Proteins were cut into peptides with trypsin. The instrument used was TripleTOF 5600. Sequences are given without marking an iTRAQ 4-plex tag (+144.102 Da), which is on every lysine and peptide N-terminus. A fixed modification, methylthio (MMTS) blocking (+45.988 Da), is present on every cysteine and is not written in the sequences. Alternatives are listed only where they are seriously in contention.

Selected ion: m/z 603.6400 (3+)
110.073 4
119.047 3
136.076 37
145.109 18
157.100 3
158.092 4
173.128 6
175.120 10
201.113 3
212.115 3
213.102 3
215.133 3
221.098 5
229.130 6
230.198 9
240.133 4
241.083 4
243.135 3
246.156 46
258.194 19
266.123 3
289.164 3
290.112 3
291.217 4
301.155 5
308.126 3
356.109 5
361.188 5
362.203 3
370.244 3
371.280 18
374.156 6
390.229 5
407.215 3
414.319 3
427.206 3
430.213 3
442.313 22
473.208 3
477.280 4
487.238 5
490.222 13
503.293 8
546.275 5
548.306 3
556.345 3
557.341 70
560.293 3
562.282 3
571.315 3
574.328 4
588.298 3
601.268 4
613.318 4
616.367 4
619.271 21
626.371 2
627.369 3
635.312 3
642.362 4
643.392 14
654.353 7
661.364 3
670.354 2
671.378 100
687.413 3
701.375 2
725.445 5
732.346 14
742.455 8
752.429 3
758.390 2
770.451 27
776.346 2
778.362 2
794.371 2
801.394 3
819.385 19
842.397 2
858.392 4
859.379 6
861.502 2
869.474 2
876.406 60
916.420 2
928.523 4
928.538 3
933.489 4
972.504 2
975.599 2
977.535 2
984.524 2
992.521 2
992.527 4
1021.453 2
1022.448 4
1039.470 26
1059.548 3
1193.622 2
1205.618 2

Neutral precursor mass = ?
1807.898 Da, obtained as 3 × (m/z − 1.00728).

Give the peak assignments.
{"y1": 175.120, "y2": 246.156, "y3": 361.188, "y4": 490.222, "y5": 619.271, "y6": 732.346, "y7": 819.385, "y8": 876.406, "y9": 1039.470, "b1": 258.194, "b2": 371.280, "b3": 442.313, "b4": 557.341, "b5": 671.378, "b6": 770.451, "y1-17": 158.092, "y2-17": 229.130, "y4-17": 473.208, "y5-18": 601.268, "y8-18": 858.392, "y8-17": 859.379, "y9-18": 1021.453, "y9-17": 1022.448, "b5-17": 654.353, "b6-18": 752.429, "b9-18": 1059.548, "a1": 230.198, "a3": 414.319, "a5": 643.392, "a6": 742.455, "internal LE": 243.135, "internal YGS-18": 290.112, "internal YGS": 308.126, "Y immonium": 136.076, "intact tag": 145.109}

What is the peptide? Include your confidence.
ILADNVYGSLEEDAR, firm

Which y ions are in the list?
y1, y2, y3, y4, y5, y6, y7, y8 and y9.